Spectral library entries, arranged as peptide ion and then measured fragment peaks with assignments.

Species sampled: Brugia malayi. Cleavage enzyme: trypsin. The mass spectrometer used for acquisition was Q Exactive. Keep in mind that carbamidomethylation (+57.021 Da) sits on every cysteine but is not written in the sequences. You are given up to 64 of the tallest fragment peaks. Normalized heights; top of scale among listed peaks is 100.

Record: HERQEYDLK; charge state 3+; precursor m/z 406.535
[101.071,3] = Q immonium
[101.107,2] = K immonium
[102.055,4] = E immonium
[110.071,100] = H immonium
[112.087,2] = R-NH3 immonium
[119.049,2]
[120.081,2]
[122.071,8]
[129.102,35] = y1-H2O
[130.086,33] = y1-NH3
[133.039,3]
[136.075,24] = Y immonium
[138.066,2]
[147.112,32] = y1
[175.118,2]
[176.081,2]
[194.092,2]
[201.123,2]
[220.621,2]
[221.102,2]
[223.155,2]
[233.102,2]
[239.113,4] = a2
[242.185,3] = y2-H2O
[249.098,2] = b2-H2O
[251.113,6]
[260.196,24] = y2
[262.139,6]
[267.108,7] = b2
[268.139,2] = int. ER-H2O
[269.123,4]
[273.133,3]
[276.135,2] = b4²⁺
[276.622,2]
[286.149,3] = int. ER
[326.660,9]
[340.658,11] = b5²⁺
[386.213,2]
[397.212,2]
[397.702,3]
[408.191,5]
[415.179,2]
[422.189,4] = b6²⁺
[423.209,3] = b3
[443.710,2]
[471.190,2] = b7-NH3²⁺
[479.702,58] = b7²⁺
[515.254,4]
[522.248,2]
[523.239,2]
[524.242,3]
[534.239,2] = b4-NH3
[536.245,2] = b8²⁺
[540.766,2] = y8²⁺
[543.250,3] = int. ERQE
[545.250,3]
[552.236,4]
[652.314,4] = a5
[663.282,2] = b5-NH3
[680.308,3] = b5
[692.297,4]
[700.345,2]
[749.354,2]
[821.339,11]
Estimated confidence: 0.99

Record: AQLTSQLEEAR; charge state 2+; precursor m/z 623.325
[101.071,32] = Q immonium
[102.055,11] = E immonium
[104.053,10]
[112.087,7] = R-NH3 immonium
[116.070,10]
[128.081,17]
[129.065,21]
[129.102,7]
[141.102,7]
[146.092,14]
[147.112,6]
[153.102,7]
[155.081,6]
[158.092,14] = y1-NH3
[166.049,20]
[167.081,6]
[172.107,6] = a2
[175.118,34] = y1
[183.076,46] = b2-NH3
[186.123,24]
[195.076,6]
[197.128,9]
[200.102,100] = b2
[211.118,13]
[212.102,6]
[214.118,12]
[214.154,8]
[215.138,13]
[216.097,14]
[223.070,6]
[229.099,7]
[229.129,6] = y2-NH3
[234.144,7]
[239.113,26]
[240.097,23]
[243.133,6]
[246.155,21] = y2
[257.123,15]
[286.150,8]
[303.176,47]
[313.185,16] = b3
[325.185,16]
[352.197,11]
[353.180,31]
[370.207,7]
[374.175,7]
[375.197,11] = y3
[504.241,10] = y4
[579.298,7]
[615.286,47]
[617.322,9] = y5
[650.289,7]
[745.375,6] = y6
[747.341,77]
[832.411,18] = y7
[833.414,24]
[878.381,20]
[906.417,25]
[933.459,24] = y8
[934.462,48]
[991.465,19]
[1029.531,6]
[1046.544,20] = y9
[1047.547,50]
Estimated confidence: 0.99